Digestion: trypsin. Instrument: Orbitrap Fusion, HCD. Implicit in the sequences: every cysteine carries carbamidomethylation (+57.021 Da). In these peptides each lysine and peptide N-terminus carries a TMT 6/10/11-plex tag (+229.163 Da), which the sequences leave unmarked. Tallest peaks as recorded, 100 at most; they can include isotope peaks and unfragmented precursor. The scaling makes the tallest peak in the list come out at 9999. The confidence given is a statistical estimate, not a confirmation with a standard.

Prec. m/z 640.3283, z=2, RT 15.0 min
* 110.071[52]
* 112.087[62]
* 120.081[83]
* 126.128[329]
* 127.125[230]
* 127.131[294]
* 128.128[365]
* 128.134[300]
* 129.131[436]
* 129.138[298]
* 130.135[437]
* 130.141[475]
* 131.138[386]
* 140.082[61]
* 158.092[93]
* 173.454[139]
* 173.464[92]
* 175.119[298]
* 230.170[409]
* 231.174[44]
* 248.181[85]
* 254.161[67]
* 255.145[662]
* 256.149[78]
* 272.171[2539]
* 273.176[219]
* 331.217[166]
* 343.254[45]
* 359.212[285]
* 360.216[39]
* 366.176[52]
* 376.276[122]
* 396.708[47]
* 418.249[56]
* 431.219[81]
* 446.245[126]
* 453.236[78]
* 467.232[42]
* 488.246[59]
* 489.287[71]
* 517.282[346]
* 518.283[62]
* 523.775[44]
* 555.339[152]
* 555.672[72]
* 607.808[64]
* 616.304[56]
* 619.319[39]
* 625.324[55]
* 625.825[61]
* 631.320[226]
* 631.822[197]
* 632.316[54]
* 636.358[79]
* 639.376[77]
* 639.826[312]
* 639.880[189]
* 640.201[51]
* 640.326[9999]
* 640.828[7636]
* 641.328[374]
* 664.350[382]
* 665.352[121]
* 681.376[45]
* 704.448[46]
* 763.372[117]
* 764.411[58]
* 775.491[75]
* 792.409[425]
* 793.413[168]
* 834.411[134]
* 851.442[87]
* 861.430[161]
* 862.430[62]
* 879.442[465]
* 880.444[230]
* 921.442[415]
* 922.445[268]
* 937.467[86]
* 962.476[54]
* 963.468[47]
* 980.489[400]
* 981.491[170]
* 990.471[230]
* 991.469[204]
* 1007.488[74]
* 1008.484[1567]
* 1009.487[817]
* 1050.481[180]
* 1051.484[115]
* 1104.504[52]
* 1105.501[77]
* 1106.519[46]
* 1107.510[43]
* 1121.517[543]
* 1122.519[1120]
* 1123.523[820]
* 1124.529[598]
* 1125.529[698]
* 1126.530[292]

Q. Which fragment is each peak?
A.
ion	m/z
immonium R-NH3	112.09
immonium F	120.08
reporter ion	126.13
reporter ion	127.13
reporter ion	127.13
reporter ion	128.13
reporter ion	128.13
reporter ion	129.13
reporter ion	129.14
reporter ion	130.14
reporter ion	130.14
reporter ion	131.14
y1-NH3	158.09
y1	175.12
whole tag	230.17
whole tag isotope	231.17
y2-H2O	254.16
y2-NH3	255.15
y2-NH3 isotope	256.15
y2	272.17
y2 isotope	273.18
a1	331.22
b1	359.21
b1 isotope	360.22
a2	418.25
b2	446.25
y4	488.25
a3	489.29
b3	517.28
b3 isotope	518.28
y5	616.30
prec-H2O++	631.32
prec-H2O++ isotope	631.82
a4	636.36
prec++	640.33
prec++ isotope	640.83
prec++ 2nd isotope	641.33
b4	664.35
b4 isotope	665.35
y6	763.37
a5	764.41
b5	792.41
b5 isotope	793.41
y7	834.41
a6	851.44
b6-H2O	861.43
b6-H2O isotope	862.43
b6	879.44
b6 isotope	880.44
y8	921.44
y8 isotope	922.45
a7	980.49
a7 isotope	981.49
b7-H2O	990.47
b7-H2O isotope	991.47
b7	1008.48
b7 isotope	1009.49

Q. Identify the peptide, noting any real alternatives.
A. ESAFQSEPR
Confidence in the match: 99%
Other possibilities: nothing close

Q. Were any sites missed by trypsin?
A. Count: 0.

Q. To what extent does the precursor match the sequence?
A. Compared with the calculated m/z (640.3276), the error amounts to +1.0 ppm.